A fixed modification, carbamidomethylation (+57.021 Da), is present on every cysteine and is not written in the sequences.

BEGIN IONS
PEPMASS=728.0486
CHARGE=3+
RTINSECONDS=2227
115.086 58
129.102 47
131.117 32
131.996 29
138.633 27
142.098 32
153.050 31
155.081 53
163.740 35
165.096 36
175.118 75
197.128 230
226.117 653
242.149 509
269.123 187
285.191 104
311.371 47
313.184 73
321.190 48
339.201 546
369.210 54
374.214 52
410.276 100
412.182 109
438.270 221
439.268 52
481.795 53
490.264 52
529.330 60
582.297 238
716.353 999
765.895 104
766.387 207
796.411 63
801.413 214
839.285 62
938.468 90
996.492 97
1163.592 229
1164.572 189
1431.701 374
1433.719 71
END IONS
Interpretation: GALAPQLVPGNPAGHAEQVQAR picked at isotope +1 [probable, 85%]; alternatively none of these [unlikely, 15%]
Explained intensity: 76%
Cleavages seen: 9 of 21
From protein: Kinesin-like protein KIF25 (KIF25, Q9UIL4)
Protein positions: 243-264
Species: Homo sapiens
Neutral mass: 2181.124 Da (M+1 peak)
Fragment assignments: 175.118 -> y1, 374.214 -> y3, 801.413 -> y7, 938.468 -> y8, 1163.592 -> y11, 582.297 -> y11^2, 1431.701 -> y14, 716.353 -> y14^2, 765.895 -> y15^2, 242.149 -> b3, 313.184 -> b4, 285.191 -> a4, 155.081 -> int(PG), 197.128 -> int(VP), 226.117 -> int(PQ), 269.123 -> int(PGN), 339.201 -> int(PQL), 438.270 -> int(PQLV)

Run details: The sample derives from Homo sapiens. Fragmented using HCD.